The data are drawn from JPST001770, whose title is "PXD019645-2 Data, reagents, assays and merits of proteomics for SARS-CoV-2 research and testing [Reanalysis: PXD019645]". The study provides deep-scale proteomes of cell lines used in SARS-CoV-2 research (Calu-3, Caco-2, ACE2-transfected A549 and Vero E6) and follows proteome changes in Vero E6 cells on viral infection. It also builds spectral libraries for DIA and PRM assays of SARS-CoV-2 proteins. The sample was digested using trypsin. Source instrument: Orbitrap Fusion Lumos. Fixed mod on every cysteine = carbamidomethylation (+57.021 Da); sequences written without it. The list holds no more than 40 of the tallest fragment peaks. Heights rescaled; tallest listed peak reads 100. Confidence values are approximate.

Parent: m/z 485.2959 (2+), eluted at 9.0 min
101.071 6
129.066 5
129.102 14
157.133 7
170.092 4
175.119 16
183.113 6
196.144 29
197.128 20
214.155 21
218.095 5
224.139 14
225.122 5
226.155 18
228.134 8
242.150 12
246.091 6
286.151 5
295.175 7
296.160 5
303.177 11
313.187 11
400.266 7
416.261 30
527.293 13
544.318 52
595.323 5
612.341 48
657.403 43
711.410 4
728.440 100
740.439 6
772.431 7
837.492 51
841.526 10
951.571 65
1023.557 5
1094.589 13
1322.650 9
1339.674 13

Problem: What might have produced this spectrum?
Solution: {"QLALQLQR": "confident"}

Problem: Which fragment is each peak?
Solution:
- 175.119: y1+
- 303.177: y2+
- 416.261: y3+
- 544.318: y4+
- 657.403: y5+
- 728.440: y6+
- 841.526: y7+
- 242.150: b2+
- 313.187: b3+
- 286.151: y2-NH3+
- 527.293: y4-NH3+
- 711.410: y6-NH3+
- 224.139: b2-H2O+
- 225.122: b2-NH3+
- 295.175: b3-H2O+
- 296.160: b3-NH3+
- 101.071: a1+
- 214.155: a2+

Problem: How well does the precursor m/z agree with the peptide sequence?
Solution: By calculation the m/z is 485.2956, which means an error of +0.5 ppm.

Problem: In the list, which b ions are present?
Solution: b2 and b3.